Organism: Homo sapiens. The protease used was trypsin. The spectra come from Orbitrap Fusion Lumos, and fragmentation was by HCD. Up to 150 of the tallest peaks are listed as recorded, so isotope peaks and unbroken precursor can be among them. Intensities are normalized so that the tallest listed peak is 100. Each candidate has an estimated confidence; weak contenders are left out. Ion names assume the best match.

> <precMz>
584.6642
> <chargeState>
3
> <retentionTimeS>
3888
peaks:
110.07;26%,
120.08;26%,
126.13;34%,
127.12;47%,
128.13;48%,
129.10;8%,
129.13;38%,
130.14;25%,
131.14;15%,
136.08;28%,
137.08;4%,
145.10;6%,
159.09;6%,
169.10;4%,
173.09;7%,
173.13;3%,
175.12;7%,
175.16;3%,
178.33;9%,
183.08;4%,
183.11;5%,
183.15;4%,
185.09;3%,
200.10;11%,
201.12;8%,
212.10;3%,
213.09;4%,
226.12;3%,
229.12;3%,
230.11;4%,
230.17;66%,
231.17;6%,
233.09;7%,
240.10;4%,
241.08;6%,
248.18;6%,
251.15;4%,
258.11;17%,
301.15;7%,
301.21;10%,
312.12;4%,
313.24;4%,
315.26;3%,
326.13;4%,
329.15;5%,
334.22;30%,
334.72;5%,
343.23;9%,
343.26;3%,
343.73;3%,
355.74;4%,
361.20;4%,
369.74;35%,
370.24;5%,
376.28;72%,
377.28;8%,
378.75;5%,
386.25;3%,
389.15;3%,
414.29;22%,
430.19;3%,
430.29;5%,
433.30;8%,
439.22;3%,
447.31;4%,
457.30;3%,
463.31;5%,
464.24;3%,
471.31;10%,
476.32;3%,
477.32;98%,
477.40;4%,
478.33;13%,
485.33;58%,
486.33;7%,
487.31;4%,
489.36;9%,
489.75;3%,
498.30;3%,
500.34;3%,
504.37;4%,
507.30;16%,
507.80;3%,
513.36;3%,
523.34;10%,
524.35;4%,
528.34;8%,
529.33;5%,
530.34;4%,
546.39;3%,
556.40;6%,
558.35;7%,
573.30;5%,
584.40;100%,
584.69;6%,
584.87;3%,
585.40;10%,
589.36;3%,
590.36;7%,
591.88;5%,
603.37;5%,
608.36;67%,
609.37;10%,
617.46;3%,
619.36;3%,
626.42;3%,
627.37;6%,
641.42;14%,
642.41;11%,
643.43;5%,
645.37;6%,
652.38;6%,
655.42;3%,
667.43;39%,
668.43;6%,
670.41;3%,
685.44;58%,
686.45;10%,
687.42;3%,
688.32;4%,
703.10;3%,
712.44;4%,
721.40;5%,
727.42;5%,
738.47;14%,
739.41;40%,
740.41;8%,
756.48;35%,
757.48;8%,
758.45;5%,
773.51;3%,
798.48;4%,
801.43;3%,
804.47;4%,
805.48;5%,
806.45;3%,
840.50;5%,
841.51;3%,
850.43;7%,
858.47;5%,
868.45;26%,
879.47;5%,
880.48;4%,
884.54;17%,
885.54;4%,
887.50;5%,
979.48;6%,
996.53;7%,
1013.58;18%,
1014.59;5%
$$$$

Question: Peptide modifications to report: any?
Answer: Yes, it carries a TMT 6/10/11-plex tag on the N-terminus and a TMT 6/10/11-plex tag on K12.

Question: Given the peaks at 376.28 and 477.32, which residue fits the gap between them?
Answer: Spacing 101.04 -> threonine (T), residue mass 101.05.

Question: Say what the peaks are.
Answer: 376.28 y1, 477.32 y2, 608.36 y3, 739.41 y4, 868.45 y5, 301.21 b1, 414.29 b2, 485.33 b3, 685.44 b5, 756.48 b6, 884.54 b7, 1013.58 b8, 590.36 y3-18, 721.40 y4-18, 361.20 y4-18^2, 850.43 y5-18, 979.48 y6-17, 489.75 y6-18^2, 667.43 b5-18, 738.47 b6-18, 145.10 int(TA-28), 173.09 int(TA), 173.13 int(VT-28), 183.11 int(VT-18), 200.10 int(AQ), 201.12 int(VT), 230.11 int(QE-28), 233.09 int(MT), 240.10 int(QE-18), 258.11 int(QE), 301.15 int(TAQ), 329.15 int(AQE), 389.15 int(QEM), 430.19 int(TAQE), 230.17 whole tag, 126.13 reporter ion, 127.12 reporter ion, 128.13 reporter ion, 129.13 reporter ion, 130.14 reporter ion, 131.14 reporter ion, 231.17 whole tag iso1, 377.28 y1 iso1, 478.33 y2 iso1, 486.33 b3 iso1, 609.37 y3 iso1, 686.45 b5 iso1, 740.41 y4 iso1, 757.48 b6 iso1, 885.54 b7 iso1, 1014.59 b8 iso1

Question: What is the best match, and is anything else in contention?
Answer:
* [TMT6plex]-AIAVTAQEMMTK[TMT6plex]	confident, 99%

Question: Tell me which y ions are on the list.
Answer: y1, y2, y3, y4 and y5.